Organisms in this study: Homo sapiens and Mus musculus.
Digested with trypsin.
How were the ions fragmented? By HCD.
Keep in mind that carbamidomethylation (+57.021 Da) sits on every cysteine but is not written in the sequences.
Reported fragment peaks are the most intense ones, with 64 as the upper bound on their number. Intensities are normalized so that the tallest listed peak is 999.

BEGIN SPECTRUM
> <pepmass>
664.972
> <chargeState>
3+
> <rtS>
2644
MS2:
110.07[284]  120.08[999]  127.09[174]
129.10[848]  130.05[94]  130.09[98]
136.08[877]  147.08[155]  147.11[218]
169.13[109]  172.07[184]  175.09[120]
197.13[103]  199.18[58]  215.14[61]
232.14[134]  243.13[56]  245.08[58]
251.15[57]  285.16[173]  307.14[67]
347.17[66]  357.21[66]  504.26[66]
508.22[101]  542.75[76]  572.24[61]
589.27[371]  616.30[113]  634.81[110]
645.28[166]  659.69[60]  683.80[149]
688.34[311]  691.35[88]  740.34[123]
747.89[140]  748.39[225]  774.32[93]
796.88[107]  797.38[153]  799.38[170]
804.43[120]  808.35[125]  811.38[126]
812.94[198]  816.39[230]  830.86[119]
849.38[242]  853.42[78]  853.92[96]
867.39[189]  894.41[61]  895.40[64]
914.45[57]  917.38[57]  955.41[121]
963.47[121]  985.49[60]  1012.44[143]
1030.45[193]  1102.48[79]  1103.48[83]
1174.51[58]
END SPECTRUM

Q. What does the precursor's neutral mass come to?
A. Taking the proton mass 1.00728 off the m/z and then multiplying by 3 gives 1991.894 Da.

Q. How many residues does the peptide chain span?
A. It contains 17 residues.

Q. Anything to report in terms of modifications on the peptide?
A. Nope.

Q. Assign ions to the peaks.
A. y2 +GR = 232.14 | y3 +D = 347.17 | y5 +NQ = 589.27 | y6 +V = 688.34 | y7 +Q = 816.39 | y8 +F = 963.47 | b2 +IH = 251.15 | b8 = 867.39 | b9 +Y = 1030.45 | y5-NH3 = 572.24 | y7-NH3 = 799.38 | b8-H2O = 849.38 | b9-H2O = 1012.44 | int(IE-CO) = 215.14 | int(IE) = 243.13 | int(ED) = 245.08 | immonium H = 110.07 | immonium F = 120.08 | immonium Y = 136.08

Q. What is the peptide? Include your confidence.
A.
1. IHIEDDGSYFQVNQDGR (very strong)

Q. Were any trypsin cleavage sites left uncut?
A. No, none.